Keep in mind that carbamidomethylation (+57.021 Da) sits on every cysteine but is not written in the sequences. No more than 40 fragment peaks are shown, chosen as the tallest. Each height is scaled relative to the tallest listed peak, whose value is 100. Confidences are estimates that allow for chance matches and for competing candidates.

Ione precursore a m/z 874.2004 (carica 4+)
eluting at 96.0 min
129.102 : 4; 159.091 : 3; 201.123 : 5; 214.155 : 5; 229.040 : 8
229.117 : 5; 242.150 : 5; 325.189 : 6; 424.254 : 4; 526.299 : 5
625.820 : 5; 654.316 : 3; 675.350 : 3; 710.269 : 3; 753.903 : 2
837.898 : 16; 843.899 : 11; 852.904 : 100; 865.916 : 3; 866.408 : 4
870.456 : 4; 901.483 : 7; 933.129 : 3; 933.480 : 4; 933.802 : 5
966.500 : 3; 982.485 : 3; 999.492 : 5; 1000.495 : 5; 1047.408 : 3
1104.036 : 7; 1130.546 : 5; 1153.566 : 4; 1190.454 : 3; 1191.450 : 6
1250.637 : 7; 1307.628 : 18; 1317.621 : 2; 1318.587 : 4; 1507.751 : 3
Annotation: y8 = 901.483, y11 = 1250.637, y11++ = 625.820, b2 = 229.117, a2 = 201.123, y10 = 1153.566, y25+++ = 933.129, y12++ = 675.350, y18-NH3++ = 966.500, W immonium = 159.091
Sequences that fit:
- DLLQQVPNAHKDWVCALGVVPDHPVLLSGCR, tentative, 60%
- something else, tentative, 40%
Measured neutral mass: 3492.772 Da

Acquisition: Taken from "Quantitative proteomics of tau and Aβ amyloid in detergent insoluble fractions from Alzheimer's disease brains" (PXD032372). The specimen is from Homo sapiens. Experimental condition: material: frontal cortex; clinical group: Alzheimer's disease. The enzyme used for digestion was trypsin. Note that the data were acquired on Orbitrap Eclipse with HCD fragmentation.